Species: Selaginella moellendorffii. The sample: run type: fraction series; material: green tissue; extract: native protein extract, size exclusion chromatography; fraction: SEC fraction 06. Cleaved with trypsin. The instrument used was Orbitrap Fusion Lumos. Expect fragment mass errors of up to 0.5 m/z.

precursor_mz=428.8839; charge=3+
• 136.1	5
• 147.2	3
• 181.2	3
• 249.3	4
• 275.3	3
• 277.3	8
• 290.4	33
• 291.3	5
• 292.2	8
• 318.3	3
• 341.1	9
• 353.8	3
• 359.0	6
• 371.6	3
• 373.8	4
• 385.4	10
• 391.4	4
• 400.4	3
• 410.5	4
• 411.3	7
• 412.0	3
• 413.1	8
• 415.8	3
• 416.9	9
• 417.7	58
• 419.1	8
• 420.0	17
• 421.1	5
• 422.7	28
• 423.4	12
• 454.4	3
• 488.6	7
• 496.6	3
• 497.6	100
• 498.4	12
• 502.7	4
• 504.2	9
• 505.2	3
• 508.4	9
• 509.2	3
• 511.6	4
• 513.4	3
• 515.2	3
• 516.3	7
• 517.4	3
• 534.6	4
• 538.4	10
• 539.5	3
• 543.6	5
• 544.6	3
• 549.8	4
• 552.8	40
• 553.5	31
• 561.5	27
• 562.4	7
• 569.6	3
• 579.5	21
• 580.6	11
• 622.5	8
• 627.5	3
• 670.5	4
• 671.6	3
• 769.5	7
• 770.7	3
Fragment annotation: 147.2: y1, 622.5: y5, 769.5: y6, 385.4: y6++, 497.6: y8++, 561.5: y9++, 292.2: b2, 516.3: b4, 504.2: b8-H2O++, 770.7: y6 iso1
Possible peptides:
#1 YQSHFSQFIK (prob. 0.90)
PTMs: none
Molecular formula: C61H85N15O16
Calculated mass: 1283.6299 Da
Backbone bonds with an ion: 5 of 9
Residues the ladder does not order: S3-H4, S6-I9